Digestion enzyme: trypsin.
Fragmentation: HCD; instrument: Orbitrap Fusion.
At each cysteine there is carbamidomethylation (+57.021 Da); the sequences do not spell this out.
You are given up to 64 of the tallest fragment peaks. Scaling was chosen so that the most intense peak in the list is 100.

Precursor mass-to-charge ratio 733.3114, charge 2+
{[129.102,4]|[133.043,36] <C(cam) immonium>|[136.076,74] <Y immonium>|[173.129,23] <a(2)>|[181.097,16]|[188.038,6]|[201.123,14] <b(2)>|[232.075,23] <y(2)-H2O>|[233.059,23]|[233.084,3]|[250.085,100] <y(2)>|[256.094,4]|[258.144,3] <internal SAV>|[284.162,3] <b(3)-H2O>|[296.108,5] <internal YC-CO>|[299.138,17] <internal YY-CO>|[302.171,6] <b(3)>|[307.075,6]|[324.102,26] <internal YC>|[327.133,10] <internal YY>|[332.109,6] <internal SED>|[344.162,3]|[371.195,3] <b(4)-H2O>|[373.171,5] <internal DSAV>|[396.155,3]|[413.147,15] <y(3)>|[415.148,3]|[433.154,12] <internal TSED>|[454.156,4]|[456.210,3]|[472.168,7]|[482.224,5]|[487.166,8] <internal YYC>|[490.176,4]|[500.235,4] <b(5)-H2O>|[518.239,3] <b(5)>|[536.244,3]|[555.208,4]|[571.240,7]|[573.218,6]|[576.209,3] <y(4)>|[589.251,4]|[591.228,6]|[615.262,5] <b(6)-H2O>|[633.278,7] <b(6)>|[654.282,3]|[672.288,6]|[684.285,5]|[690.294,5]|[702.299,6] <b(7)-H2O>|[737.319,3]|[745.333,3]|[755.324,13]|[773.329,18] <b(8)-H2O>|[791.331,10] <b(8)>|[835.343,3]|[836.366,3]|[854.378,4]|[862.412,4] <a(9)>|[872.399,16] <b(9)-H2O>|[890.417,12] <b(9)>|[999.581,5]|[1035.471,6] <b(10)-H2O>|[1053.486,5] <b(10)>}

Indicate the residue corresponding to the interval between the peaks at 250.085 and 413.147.
It works out to 163.062, which fits tyrosine (Y) (residue mass 163.063).

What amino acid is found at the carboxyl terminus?
A, that is, alanine.

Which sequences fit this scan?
{"SLTSEDSAVYYCA": "almost certain"}